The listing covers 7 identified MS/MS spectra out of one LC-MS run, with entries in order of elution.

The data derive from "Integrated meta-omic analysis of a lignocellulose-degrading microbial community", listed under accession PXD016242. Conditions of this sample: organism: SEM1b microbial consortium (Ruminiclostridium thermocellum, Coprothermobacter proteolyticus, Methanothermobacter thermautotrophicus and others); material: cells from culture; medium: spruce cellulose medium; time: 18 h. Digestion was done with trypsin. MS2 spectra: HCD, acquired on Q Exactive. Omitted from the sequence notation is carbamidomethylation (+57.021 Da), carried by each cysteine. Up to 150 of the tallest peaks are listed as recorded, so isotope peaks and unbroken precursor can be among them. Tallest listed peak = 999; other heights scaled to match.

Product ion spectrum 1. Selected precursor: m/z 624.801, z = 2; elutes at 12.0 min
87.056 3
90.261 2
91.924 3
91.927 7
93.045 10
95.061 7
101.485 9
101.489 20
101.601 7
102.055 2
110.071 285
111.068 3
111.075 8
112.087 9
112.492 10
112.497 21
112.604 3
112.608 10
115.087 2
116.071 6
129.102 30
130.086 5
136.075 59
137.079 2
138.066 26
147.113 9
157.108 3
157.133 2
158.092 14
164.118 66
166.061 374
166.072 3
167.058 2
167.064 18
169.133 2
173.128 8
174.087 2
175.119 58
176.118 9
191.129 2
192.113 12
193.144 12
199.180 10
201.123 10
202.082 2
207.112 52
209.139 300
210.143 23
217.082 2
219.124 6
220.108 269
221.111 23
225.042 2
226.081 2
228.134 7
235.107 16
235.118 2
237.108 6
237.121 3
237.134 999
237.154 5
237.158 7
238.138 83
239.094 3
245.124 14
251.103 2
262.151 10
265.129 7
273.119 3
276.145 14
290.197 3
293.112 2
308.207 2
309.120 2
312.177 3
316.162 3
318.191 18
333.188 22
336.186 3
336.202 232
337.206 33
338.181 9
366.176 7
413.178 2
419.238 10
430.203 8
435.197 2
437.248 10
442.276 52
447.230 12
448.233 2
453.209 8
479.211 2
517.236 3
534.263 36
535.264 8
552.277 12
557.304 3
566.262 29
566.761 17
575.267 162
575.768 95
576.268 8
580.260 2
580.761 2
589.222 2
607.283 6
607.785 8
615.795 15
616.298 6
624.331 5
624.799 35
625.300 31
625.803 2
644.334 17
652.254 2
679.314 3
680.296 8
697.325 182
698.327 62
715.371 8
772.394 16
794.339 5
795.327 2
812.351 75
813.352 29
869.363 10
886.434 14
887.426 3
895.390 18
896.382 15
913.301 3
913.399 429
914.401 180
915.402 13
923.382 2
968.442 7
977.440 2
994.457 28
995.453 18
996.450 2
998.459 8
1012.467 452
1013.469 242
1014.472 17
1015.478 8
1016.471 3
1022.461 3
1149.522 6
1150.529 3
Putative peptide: VHVTDYSNASR
Reliability: very strong
Backbone bonds with an ion: 10 of 10
Peak assignments:
mz,ion
175.12,y1
262.15,y2
333.19,y3
447.23,y4
534.26,y5
697.33,y6
812.35,y7
913.40,y8
1012.47,y9
1149.52,y10
575.27,y10++
237.13,b2
336.20,b3
437.25,b4
552.28,b5
157.11,y1-H2O
158.09,y1-NH3
245.12,y2-NH3
316.16,y3-NH3
430.20,y4-NH3
517.24,y5-NH3
679.31,y6-H2O
680.30,y6-NH3
794.34,y7-H2O
795.33,y7-NH3
895.39,y8-H2O
994.46,y9-H2O
566.26,y10-H2O++
219.12,b2-H2O
318.19,b3-H2O
419.24,b4-H2O
209.14,a2
308.21,a3
615.80,prec-H2O++
624.80,prec++
173.13,VT-CO internal
174.09,SN-CO internal
201.12,VT internal
202.08,SN internal
217.08,TD internal
251.10,YS internal
273.12,SNA internal
338.18,HVT internal
453.21,HVTD internal
479.21,VTDY internal
87.06,N immonium
110.07,H immonium
112.09,R-NH3 immonium
136.08,Y immonium
111.08,H immonium isotope
137.08,Y immonium isotope
210.14,a2 isotope
238.14,b2 isotope
337.21,b3 isotope
448.23,y4 isotope
535.26,y5 isotope
566.76,y10-H2O++ isotope
575.77,y10++ isotope
576.27,y10++ 2nd isotope
616.30,prec-H2O++ isotope
625.30,prec++ isotope
625.80,prec++ 2nd isotope
698.33,y6 isotope
813.35,y7 isotope
914.40,y8 isotope
915.40,y8 2nd isotope
995.45,y9-H2O isotope
996.45,y9-H2O 2nd isotope
1013.47,y9 isotope
1014.47,y9 2nd isotope
1015.48,y9 3rd isotope
1150.53,y10 isotope

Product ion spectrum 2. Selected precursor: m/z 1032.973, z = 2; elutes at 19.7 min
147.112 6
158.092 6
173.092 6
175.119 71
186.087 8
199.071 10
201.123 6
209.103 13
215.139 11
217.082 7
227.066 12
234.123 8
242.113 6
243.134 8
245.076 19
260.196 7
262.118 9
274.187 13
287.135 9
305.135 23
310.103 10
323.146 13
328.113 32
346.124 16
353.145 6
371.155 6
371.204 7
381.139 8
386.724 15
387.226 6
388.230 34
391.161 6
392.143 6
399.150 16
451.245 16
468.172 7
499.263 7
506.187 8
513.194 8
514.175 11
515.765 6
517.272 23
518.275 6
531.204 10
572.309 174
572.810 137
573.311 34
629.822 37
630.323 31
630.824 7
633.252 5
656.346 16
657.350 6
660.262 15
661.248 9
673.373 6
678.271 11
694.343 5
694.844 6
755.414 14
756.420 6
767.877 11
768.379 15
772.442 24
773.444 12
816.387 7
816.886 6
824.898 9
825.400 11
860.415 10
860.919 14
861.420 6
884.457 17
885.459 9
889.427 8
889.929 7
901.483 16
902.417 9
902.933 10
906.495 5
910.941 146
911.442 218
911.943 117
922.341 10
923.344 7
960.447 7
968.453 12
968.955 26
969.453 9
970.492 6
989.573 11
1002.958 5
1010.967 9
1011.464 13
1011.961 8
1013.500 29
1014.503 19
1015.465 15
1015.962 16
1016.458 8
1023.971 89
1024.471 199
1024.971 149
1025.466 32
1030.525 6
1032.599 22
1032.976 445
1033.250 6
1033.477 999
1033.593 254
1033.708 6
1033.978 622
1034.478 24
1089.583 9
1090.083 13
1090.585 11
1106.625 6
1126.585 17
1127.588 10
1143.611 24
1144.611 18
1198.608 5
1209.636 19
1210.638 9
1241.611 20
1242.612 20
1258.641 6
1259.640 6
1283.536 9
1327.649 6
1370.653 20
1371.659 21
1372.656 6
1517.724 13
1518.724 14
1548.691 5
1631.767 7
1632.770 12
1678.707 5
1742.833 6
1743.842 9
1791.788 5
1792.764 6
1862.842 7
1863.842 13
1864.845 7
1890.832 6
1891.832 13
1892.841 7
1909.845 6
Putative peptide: EDTANFEDIEEVRENVR
Reliability: very strong
Backbone bonds with an ion: 16 of 16
Peak assignments:
mz,ion
175.12,y1
274.19,y2
388.23,y3
517.27,y4
673.37,y5
772.44,y6
901.48,y7
1030.53,y8
515.77,y8++
1143.61,y9
572.31,y9++
1258.64,y10
629.82,y10++
694.34,y11++
767.88,y12++
824.90,y13++
860.42,y14++
910.94,y15++
968.45,y16++
245.08,b2
346.12,b3
531.20,b5
678.27,b6
922.34,b8
1548.69,b13
1890.83,b16
158.09,y1-NH3
371.20,y3-NH3
499.26,y4-H2O
656.35,y5-NH3
755.41,y6-NH3
884.46,y7-NH3
1013.50,y8-NH3
1126.59,y9-NH3
1241.61,y10-NH3
1370.65,y11-NH3
1517.72,y12-NH3
1631.77,y13-NH3
816.39,y13-NH3++
227.07,b2-H2O
328.11,b3-H2O
399.15,b4-H2O
513.19,b5-H2O
514.18,b5-NH3
660.26,b6-H2O
661.25,b6-NH3
217.08,a2
1862.84,a16
1023.97,prec-H2O++
1024.47,prec-NH3++
1032.98,prec++
173.09,TA internal
186.09,AN internal
215.14,IE-CO internal
234.12,NF-CO internal
243.13,IE internal
262.12,NF internal
287.14,TAN internal
391.16,NFE internal
392.14,FED internal
506.19,NFED internal
518.28,y4 isotope
572.81,y9++ isotope
573.31,y9++ 2nd isotope
630.32,y10++ isotope
630.82,y10++ 2nd isotope
657.35,y5-NH3 isotope
694.84,y11++ isotope
756.42,y6-NH3 isotope
768.38,y12++ isotope
773.44,y6 isotope
816.89,y13-NH3++ isotope
825.40,y13++ isotope
860.92,y14++ isotope
861.42,y14++ 2nd isotope
885.46,y7-NH3 isotope
911.44,y15++ isotope
911.94,y15++ 2nd isotope
923.34,b8 isotope
968.96,y16++ isotope
969.45,y16++ 2nd isotope
1014.50,y8-NH3 isotope
1024.97,prec-NH3++ isotope
1025.47,prec-NH3++ 2nd isotope
1033.48,prec++ isotope
1033.98,prec++ 2nd isotope
1034.48,prec++ 3rd isotope
1127.59,y9-NH3 isotope
1144.61,y9 isotope
1242.61,y10-NH3 isotope
1259.64,y10 isotope
1371.66,y11-NH3 isotope
1372.66,y11-NH3 2nd isotope
1518.72,y12-NH3 isotope
1632.77,y13-NH3 isotope
1863.84,a16 isotope
1864.85,a16 2nd isotope
1891.83,b16 isotope
1892.84,b16 2nd isotope

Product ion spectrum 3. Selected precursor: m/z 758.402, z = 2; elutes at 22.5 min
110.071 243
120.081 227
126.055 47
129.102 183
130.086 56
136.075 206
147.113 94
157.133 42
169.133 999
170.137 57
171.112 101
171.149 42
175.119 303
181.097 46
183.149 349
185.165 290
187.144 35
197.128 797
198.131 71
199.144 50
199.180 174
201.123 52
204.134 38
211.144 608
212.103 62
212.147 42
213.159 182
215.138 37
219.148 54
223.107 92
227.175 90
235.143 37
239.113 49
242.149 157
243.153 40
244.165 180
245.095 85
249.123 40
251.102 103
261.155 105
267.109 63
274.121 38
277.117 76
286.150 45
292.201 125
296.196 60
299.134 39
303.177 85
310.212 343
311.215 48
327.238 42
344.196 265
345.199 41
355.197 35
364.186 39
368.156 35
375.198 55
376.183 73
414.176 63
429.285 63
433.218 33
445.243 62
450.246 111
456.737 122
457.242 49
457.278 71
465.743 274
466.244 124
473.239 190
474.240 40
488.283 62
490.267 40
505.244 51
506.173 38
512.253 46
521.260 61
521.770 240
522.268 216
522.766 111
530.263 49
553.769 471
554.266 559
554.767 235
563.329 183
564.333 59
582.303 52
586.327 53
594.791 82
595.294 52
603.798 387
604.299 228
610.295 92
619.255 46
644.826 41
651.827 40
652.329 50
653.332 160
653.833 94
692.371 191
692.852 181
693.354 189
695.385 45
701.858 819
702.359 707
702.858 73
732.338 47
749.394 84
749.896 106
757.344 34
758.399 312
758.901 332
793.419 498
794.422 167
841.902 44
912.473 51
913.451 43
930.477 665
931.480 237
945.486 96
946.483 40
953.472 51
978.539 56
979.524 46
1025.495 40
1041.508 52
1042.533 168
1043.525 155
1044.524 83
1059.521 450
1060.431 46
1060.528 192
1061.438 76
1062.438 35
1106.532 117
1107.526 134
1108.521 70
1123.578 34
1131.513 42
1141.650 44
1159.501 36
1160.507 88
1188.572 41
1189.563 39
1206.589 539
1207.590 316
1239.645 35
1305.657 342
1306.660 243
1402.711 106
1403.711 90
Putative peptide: IPVFEHTELFQR
Reliability: very strong
Backbone bonds with an ion: 11 of 11
Peak assignments:
mz,ion
175.12,y1
303.18,y2
450.25,y3
563.33,y4
692.37,y5
793.42,y6
930.48,y7
465.74,y7++
1059.52,y8
530.26,y8++
1206.59,y9
603.80,y9++
1305.66,y10
653.33,y10++
1402.71,y11
701.86,y11++
211.14,b2
310.21,b3
457.28,b4
586.33,b5
953.47,b8
286.15,y2-NH3
433.22,y3-NH3
912.47,y7-H2O
913.45,y7-NH3
456.74,y7-H2O++
1041.51,y8-H2O
521.26,y8-H2O++
1188.57,y9-H2O
594.79,y9-H2O++
692.85,y11-H2O++
292.20,b3-H2O
183.15,a2
429.29,a4
749.39,prec-H2O++
758.40,prec++
169.13,PV-CO internal
197.13,PV internal
239.11,HT internal
249.12,FE-CO internal
267.11,EH internal
277.12,FE internal
344.20,PVF internal
368.16,EHT internal
414.18,FEH internal
473.24,PVFE internal
610.30,PVFEH internal
110.07,H immonium
120.08,F immonium
170.14,PV-CO internal isotope
198.13,PV internal isotope
212.15,b2 isotope
311.22,b3 isotope
345.20,PVF internal isotope
457.24,y7-H2O++ isotope
466.24,y7++ isotope
474.24,PVFE internal isotope
564.33,y4 isotope
595.29,y9-H2O++ isotope
604.30,y9++ isotope
653.83,y10++ isotope
693.35,y11-H2O++ isotope
702.36,y11++ isotope
702.86,y11++ 2nd isotope
749.90,prec-H2O++ isotope
758.90,prec++ isotope
794.42,y6 isotope
931.48,y7 isotope
1060.53,y8 isotope
1207.59,y9 isotope
1306.66,y10 isotope
1403.71,y11 isotope

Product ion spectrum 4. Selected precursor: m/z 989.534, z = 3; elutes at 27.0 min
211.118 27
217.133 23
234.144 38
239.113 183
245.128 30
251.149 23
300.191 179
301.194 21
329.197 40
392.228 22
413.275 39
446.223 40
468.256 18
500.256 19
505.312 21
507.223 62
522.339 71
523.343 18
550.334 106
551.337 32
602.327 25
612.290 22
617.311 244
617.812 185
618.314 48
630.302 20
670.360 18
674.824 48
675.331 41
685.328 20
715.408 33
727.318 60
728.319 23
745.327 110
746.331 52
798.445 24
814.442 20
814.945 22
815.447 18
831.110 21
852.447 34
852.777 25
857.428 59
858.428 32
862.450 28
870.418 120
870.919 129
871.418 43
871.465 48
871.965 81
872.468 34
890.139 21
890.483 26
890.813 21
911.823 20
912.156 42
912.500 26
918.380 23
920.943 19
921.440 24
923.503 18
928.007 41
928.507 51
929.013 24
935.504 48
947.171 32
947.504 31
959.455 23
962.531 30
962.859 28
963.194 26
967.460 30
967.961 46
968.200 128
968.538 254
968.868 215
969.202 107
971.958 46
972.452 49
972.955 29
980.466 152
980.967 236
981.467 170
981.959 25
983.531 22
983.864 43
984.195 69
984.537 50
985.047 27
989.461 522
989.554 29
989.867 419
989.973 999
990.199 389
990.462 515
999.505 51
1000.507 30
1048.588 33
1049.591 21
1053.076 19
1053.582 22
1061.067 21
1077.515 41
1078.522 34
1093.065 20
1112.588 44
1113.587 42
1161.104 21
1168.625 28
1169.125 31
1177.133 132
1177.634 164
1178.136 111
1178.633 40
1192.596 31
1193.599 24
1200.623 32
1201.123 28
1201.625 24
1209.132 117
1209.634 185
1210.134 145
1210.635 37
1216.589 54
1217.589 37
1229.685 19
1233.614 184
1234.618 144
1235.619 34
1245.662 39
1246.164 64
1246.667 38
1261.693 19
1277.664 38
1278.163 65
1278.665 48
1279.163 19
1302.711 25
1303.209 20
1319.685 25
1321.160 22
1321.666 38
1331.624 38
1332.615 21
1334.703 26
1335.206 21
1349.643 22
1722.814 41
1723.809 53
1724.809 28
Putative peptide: SLVIHPPRPELSTAENILHM[Oxidation]LRPDSK
Reliability: very strong
Backbone bonds with an ion: 12 of 25
Peak assignments:
mz,ion
234.14,y2
446.22,y4
602.33,y5
715.41,y6
862.45,y7
999.51,y8
500.26,y8++
1112.59,y9
670.36,y11++
1209.13,y21++
1277.66,y22++
300.19,b3
413.28,b4
550.33,b5
814.44,b15++
871.47,b16++
928.01,b17++
1053.08,b19++
798.45,y7-CH4SO
935.50,y8-CH4SO
468.26,y8-CH4SO++
1048.59,y9-CH4SO
1177.13,y21-CH4SO++
1200.62,y21-NH3++
1245.66,y22-CH4SO++
522.34,a5
968.20,prec-CH4SO+++
983.53,prec-H2O+++
983.86,prec-NH3+++
301.19,b3 isotope
523.34,a5 isotope
551.34,b5 isotope
814.95,b15++ isotope
815.45,b15++ 2nd isotope
871.97,b16++ isotope
872.47,b16++ 2nd isotope
928.51,b17++ isotope
929.01,b17++ 2nd isotope
968.54,prec-CH4SO+++ isotope
968.87,prec-CH4SO+++ 2nd isotope
969.20,prec-CH4SO+++ 3rd isotope
984.20,prec-NH3+++ isotope
984.54,prec-NH3+++ 2nd isotope
1000.51,y8 isotope
1049.59,y9-CH4SO isotope
1053.58,b19++ isotope
1113.59,y9 isotope
1177.63,y21-CH4SO++ isotope
1178.14,y21-CH4SO++ 2nd isotope
1178.63,y21-CH4SO++ 3rd isotope
1201.12,y21-NH3++ isotope
1201.63,y21-NH3++ 2nd isotope
1209.63,y21++ isotope
1210.13,y21++ 2nd isotope
1210.64,y21++ 3rd isotope
1246.16,y22-CH4SO++ isotope
1246.67,y22-CH4SO++ 2nd isotope
1278.16,y22++ isotope
1278.67,y22++ 2nd isotope
1279.16,y22++ 3rd isotope

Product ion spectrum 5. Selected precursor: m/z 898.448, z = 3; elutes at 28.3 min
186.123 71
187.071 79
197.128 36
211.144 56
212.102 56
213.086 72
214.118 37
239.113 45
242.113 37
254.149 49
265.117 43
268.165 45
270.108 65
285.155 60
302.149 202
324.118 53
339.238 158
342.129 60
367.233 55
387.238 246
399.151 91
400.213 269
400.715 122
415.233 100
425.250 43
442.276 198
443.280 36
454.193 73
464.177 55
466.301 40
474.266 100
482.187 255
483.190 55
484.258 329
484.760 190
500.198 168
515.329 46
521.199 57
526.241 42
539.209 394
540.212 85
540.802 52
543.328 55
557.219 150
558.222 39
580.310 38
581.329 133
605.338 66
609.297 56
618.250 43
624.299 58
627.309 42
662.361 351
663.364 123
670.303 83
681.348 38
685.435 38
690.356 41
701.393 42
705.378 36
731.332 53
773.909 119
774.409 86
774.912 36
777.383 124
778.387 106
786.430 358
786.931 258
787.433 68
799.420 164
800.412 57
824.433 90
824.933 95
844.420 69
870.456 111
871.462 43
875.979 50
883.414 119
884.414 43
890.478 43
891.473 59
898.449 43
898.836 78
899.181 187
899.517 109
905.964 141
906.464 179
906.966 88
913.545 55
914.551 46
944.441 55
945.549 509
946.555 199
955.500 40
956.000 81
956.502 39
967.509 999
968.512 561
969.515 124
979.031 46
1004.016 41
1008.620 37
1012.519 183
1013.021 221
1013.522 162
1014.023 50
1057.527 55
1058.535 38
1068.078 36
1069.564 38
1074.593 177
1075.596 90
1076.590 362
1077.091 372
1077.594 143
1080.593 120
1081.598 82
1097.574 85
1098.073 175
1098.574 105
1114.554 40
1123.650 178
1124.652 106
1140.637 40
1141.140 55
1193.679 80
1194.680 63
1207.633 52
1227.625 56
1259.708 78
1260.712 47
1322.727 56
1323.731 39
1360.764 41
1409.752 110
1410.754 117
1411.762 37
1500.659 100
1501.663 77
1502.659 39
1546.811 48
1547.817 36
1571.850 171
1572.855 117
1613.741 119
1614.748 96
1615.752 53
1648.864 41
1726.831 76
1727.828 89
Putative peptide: [Gln->pyro-Glu]-QTEGTGINVYTHSELLPAHGYPGLR
Reliability: very strong
Backbone bonds with an ion: 20 of 24
Peak assignments:
mz,ion
442.28,y4
605.34,y5
662.36,y6
799.42,y7
400.21,y7++
870.46,y8
967.51,y9
484.26,y9++
1080.59,y10
540.80,y10++
1193.68,y11
1322.73,y12
1409.75,y13
705.38,y13++
1546.81,y14
773.91,y14++
824.43,y15++
905.96,y16++
955.50,y17++
1012.52,y18++
1097.57,y20++
213.09,b2
342.13,b3
399.15,b4
500.20,b5
557.22,b6
670.30,b7
883.41,b9
1500.66,b14
1613.74,b15
1726.83,b16
425.25,y4-NH3
324.12,b3-H2O
482.19,b5-H2O
539.21,b6-H2O
898.45,prec+++
186.12,NV-CO internal
187.07,EG internal
211.14,LP internal
214.12,NV internal
239.11,TH internal
265.12,YT internal
268.17,PGL internal
285.16,GIN internal
526.24,PAHGY internal
400.72,y7++ isotope
443.28,y4 isotope
483.19,b5-H2O isotope
484.76,y9++ isotope
540.21,b6-H2O isotope
558.22,b6 isotope
663.36,y6 isotope
774.41,y14++ isotope
774.91,y14++ 2nd isotope
824.93,y15++ isotope
871.46,y8 isotope
884.41,b9 isotope
906.46,y16++ isotope
906.97,y16++ 2nd isotope
956.00,y17++ isotope
956.50,y17++ 2nd isotope
968.51,y9 isotope
969.52,y9 2nd isotope
1013.02,y18++ isotope
1013.52,y18++ 2nd isotope
1014.02,y18++ 3rd isotope
1081.60,y10 isotope
1098.07,y20++ isotope
1098.57,y20++ 2nd isotope
1194.68,y11 isotope
1323.73,y12 isotope
1410.75,y13 isotope
1411.76,y13 2nd isotope
1501.66,b14 isotope
1502.66,b14 2nd isotope
1547.82,y14 isotope
1614.75,b15 isotope
1615.75,b15 2nd isotope
1727.83,b16 isotope
Looks chimeric with: FGPLKPVGLVDPNTGKEPYAVVQLR, charge 3, m/z 898.84; its peaks: b3 302.15, b4 415.23, y4 515.33, b5 543.33, y6 685.44, y8 945.55, b10 1008.62, y9 1074.59, b11 1123.65, y11 1259.71, y12 1360.76, y14 1571.85

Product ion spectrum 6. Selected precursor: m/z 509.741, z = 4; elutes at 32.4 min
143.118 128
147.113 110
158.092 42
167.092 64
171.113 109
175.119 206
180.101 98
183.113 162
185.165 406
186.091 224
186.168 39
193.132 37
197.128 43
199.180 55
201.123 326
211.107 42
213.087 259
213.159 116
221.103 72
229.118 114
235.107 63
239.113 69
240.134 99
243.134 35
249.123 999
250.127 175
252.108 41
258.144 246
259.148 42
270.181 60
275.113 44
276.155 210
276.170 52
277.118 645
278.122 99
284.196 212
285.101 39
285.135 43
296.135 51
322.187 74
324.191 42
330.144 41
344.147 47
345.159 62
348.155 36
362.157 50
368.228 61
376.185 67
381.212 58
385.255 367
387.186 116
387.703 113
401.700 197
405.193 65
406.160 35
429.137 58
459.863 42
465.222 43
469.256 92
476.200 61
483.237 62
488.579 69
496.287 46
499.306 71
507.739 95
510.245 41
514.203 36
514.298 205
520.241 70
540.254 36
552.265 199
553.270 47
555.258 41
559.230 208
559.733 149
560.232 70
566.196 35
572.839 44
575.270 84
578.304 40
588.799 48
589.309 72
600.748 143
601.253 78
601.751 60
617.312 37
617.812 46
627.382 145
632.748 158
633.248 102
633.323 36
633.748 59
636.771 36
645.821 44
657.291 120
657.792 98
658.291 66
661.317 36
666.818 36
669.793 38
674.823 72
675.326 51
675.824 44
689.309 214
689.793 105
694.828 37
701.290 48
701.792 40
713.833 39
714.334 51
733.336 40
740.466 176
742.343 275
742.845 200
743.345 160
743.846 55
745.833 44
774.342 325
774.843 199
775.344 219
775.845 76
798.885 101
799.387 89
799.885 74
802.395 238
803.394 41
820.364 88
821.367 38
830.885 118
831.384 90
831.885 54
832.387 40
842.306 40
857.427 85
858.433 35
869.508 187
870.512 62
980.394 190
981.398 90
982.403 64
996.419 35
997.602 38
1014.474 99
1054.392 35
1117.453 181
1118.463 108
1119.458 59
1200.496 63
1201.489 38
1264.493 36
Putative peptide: FEVLGLLM[Oxidation]HCMHFEEK
Reliability: very strong
Backbone bonds with an ion: 13 of 15
Peak assignments:
mz,ion
147.11,y1
276.16,y2
405.19,y3
552.27,y4
820.36,y6
980.39,y7
1117.45,y8
559.23,y8++
1264.49,y9
632.75,y9++
459.86,y10+++
745.83,y11++
774.34,y12++
830.89,y13++
277.12,b2
376.19,b3
258.14,y2-H2O
387.19,y3-H2O
1200.50,y9-CH4SO
600.75,y9-CH4SO++
713.83,y11-CH4SO++
742.34,y12-CH4SO++
798.89,y13-CH4SO++
249.12,a2
270.18,VLG internal
284.20,LGL internal
406.16,FEE internal
429.14,HCM internal
566.20,HCMH internal
250.13,a2 isotope
259.15,y2-H2O isotope
278.12,b2 isotope
553.27,y4 isotope
559.73,y8++ isotope
560.23,y8++ 2nd isotope
601.25,y9-CH4SO++ isotope
601.75,y9-CH4SO++ 2nd isotope
633.25,y9++ isotope
633.75,y9++ 2nd isotope
714.33,y11-CH4SO++ isotope
742.85,y12-CH4SO++ isotope
743.35,y12-CH4SO++ 2nd isotope
743.85,y12-CH4SO++ 3rd isotope
774.84,y12++ isotope
775.34,y12++ 2nd isotope
775.85,y12++ 3rd isotope
799.39,y13-CH4SO++ isotope
799.89,y13-CH4SO++ 2nd isotope
821.37,y6 isotope
831.38,y13++ isotope
831.89,y13++ 2nd isotope
832.39,y13++ 3rd isotope
981.40,y7 isotope
982.40,y7 2nd isotope
1118.46,y8 isotope
1119.46,y8 2nd isotope

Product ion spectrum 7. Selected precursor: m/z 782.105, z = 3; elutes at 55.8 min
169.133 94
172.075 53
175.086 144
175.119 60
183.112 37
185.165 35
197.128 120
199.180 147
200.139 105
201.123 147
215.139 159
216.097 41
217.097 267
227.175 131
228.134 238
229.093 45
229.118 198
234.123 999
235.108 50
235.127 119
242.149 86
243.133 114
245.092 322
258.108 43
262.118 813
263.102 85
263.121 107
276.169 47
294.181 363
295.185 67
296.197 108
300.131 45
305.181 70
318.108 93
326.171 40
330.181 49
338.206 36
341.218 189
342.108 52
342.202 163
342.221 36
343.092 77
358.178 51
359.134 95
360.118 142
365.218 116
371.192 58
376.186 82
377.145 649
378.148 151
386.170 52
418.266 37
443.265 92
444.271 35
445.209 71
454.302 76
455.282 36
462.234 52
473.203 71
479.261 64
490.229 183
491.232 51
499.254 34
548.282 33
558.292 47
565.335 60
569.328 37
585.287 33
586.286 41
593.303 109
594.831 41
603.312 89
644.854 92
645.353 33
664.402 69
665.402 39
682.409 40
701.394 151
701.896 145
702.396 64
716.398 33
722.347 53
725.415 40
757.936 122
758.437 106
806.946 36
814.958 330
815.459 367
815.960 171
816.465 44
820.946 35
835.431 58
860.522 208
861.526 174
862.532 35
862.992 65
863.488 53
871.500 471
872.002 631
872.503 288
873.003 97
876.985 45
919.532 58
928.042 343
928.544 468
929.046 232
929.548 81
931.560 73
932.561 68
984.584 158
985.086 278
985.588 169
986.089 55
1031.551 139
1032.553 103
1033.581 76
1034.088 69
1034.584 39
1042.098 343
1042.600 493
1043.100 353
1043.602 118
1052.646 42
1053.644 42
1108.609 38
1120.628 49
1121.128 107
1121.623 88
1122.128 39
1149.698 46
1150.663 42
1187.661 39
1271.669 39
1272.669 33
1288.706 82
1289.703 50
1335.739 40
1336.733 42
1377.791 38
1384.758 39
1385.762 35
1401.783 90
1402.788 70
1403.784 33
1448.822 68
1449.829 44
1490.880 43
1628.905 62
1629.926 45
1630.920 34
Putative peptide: NFDLLLNIITRPVLENNAFK
Reliability: very strong
Backbone bonds with an ion: 16 of 19
Peak assignments:
mz,ion
294.18,y2
365.22,y3
183.11,y3++
479.26,y4
593.30,y5
722.35,y6
835.43,y7
1031.55,y9
1187.66,y10
1288.71,y11
644.85,y11++
1401.78,y12
701.39,y12++
757.94,y13++
1628.91,y14
814.96,y14++
871.50,y15++
928.04,y16++
984.58,y17++
1042.10,y18++
262.12,b2
377.15,b3
490.23,b4
603.31,b5
716.40,b6
276.17,y2-H2O
462.23,y4-NH3
1271.67,y11-NH3
1384.76,y12-NH3
862.99,y15-NH3++
919.53,y16-NH3++
1033.58,y18-NH3++
245.09,b2-NH3
359.13,b3-H2O
360.12,b3-NH3
473.20,b4-NH3
586.29,b5-NH3
234.12,a2
169.13,PV-CO internal
197.13,PV internal
199.18,LL-CO internal
200.14,LN-CO internal
201.12,DL-CO internal
215.14,IT internal
227.18,LL internal
228.13,LN internal
229.09,NN internal
229.12,DL internal
235.11,FD-CO internal
243.13,LE internal
263.10,FD internal
300.13,NNA internal
341.22,LLN internal
342.20,DLL internal
376.19,FDL internal
454.30,LLLN internal
235.13,a2 isotope
263.12,b2 isotope
295.19,y2 isotope
342.22,LLN internal isotope
378.15,b3 isotope
491.23,b4 isotope
645.35,y11++ isotope
701.90,y12++ isotope
702.40,y12++ 2nd isotope
758.44,y13++ isotope
815.46,y14++ isotope
815.96,y14++ 2nd isotope
816.47,y14++ 3rd isotope
863.49,y15-NH3++ isotope
872.00,y15++ isotope
872.50,y15++ 2nd isotope
873.00,y15++ 3rd isotope
928.54,y16++ isotope
929.05,y16++ 2nd isotope
929.55,y16++ 3rd isotope
985.09,y17++ isotope
985.59,y17++ 2nd isotope
986.09,y17++ 3rd isotope
1032.55,y9 isotope
1034.09,y18-NH3++ isotope
1034.58,y18-NH3++ 2nd isotope
1042.60,y18++ isotope
1043.10,y18++ 2nd isotope
1043.60,y18++ 3rd isotope
1272.67,y11-NH3 isotope
1289.70,y11 isotope
1385.76,y12-NH3 isotope
1402.79,y12 isotope
1403.78,y12 2nd isotope